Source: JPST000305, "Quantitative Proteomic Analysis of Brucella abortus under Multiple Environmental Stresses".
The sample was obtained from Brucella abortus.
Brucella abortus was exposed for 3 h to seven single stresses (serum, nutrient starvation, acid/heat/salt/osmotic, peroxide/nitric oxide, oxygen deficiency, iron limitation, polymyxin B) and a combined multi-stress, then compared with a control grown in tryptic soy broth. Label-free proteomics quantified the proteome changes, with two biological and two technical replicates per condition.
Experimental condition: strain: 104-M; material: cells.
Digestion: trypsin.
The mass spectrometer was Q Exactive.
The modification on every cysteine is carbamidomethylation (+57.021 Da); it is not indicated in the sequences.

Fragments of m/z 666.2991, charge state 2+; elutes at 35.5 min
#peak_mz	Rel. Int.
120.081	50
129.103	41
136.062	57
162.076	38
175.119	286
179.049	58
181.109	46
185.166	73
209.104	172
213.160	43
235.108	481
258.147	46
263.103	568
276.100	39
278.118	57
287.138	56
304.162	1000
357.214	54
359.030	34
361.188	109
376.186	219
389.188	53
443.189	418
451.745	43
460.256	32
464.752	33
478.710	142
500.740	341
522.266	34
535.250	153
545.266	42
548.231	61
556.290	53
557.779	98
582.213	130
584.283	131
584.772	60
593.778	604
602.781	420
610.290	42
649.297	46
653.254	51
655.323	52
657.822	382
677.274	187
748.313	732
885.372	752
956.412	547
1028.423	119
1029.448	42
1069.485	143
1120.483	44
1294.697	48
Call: DFLAHAEEDER
Estimated confidence: 99%
Precursor mass error: +3.5 ppm
Backbone bonds with an ion: 8 of 10
Protein: Serine--tRNA ligase (serS, Q57DM2)
Organism: Brucella abortus
Order not shown by the fragments: D1-F2, E8-D9
Explained peaks: {"175.12": "y1", "304.16": "y2", "548.23": "y4", "677.27": "y5", "748.31": "y6", "885.37": "y7", "443.19": "y7 2+", "956.41": "y8", "478.71": "y8 2+", "1069.49": "y9", "535.25": "y9 2+", "263.10": "b2", "376.19": "b3", "584.28": "b5", "655.32": "b6", "287.14": "y2-NH3", "235.11": "a2", "556.29": "a5", "181.11": "int. AH-CO", "209.10": "int. AH", "120.08": "imm. F"}